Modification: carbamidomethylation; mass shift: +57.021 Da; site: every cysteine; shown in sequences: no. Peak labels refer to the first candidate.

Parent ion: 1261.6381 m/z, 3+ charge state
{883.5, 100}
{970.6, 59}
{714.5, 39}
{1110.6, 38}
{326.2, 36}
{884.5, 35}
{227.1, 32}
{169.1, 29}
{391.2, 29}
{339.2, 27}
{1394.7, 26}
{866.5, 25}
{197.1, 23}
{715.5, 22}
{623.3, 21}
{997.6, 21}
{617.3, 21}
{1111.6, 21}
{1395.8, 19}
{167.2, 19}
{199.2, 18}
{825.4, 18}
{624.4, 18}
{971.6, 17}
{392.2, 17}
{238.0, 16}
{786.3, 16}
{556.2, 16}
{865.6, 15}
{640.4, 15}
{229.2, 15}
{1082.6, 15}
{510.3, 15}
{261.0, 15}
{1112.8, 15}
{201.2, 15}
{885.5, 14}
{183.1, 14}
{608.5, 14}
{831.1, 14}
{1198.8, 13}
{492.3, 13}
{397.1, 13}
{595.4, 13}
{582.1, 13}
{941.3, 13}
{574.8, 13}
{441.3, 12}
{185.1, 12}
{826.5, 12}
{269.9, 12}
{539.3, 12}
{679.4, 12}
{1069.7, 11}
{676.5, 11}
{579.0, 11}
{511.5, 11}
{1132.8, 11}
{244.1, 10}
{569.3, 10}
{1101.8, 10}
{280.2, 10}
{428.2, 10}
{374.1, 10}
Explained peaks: y8 883.5 | y9 970.6 | y22 2+ 1110.6 | b3 326.2 | y8 isotope 884.5 | y13 1394.7 | y8-NH3 866.5 | y13 isotope 1395.8 | y9 isotope 971.6 | y7 786.3 | y8-H2O 865.6 | b2 229.2 | y2 261.0 | a2 201.2 | y11 1198.8 | y10 1069.7 | y2-NH3 or y4 2+ 244.1 | y3 374.1
Peptide: DIPEPPPVCYPWLPATPSATAQPVEVSPPDSLLNK
Assignment confidence: probable, 90%
Mods: only the fixed ones; Calculated mass: 3781.8913 Da; Mass error: +0.3 ppm; Cleavages seen: 11 of 34; Species: Rattus norvegicus; Observed mass: 3781.892 Da; Order taken from the database: D1-I2, E4-L13, P14-Q22, P23-V24, P29-L32, N34-K35

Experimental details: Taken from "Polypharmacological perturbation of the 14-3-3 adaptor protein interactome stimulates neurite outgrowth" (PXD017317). The origin of the sample is Rattus norvegicus. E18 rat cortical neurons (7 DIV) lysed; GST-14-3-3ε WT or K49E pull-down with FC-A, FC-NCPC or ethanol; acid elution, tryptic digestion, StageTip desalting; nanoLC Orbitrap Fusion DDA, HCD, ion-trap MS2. Sample conditions: material: cortical neuron lysate; time: 7 days in vitro; extract: GST-14-3-3 epsilon pull-down. Enzyme used for proteolysis: trypsin. The instrument was Orbitrap Fusion. Fragment masses are of low resolution, good to about 0.5 m/z.